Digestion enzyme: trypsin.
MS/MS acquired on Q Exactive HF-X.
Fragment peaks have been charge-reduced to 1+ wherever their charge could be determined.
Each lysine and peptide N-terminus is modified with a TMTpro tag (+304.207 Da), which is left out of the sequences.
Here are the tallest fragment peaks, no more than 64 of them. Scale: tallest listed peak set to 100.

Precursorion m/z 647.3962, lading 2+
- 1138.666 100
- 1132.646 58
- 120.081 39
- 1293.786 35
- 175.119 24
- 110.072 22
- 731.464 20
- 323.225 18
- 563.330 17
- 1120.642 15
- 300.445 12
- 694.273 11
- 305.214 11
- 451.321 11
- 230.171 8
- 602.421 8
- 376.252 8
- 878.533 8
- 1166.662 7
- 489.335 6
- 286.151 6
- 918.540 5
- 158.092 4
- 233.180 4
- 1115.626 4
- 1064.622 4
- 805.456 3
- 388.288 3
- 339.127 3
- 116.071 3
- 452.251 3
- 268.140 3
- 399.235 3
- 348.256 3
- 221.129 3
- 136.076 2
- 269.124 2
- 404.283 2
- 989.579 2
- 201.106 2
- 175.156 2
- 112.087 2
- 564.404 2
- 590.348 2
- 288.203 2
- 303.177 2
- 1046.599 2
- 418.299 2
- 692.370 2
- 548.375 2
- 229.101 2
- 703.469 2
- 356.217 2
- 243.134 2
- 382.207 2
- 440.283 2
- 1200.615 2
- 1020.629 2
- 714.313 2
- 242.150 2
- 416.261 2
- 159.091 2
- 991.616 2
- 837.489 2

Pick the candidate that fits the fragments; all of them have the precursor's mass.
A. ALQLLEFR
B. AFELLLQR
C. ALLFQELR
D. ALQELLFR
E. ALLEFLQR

Answer E: ALLEFLQR.

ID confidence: 0.99
Assignments: 112.087 is immonium R-NH3, 120.081 is immonium F, 158.092 is y1-NH3, 175.119 is y1, 286.151 is y2-NH3, 303.177 is y2, 305.214 is tag ion, 348.256 is a1, 356.217 is internal LLE, 376.252 is b1, 399.235 is y3-NH3, 416.261 is y3, 489.335 is b2, 563.330 is y4, 602.421 is b3, 692.370 is y5, 703.469 is a4, 731.464 is b4, 805.456 is y6, 878.533 is b5, 918.540 is y7, 991.616 is b6, 1293.786 is precursor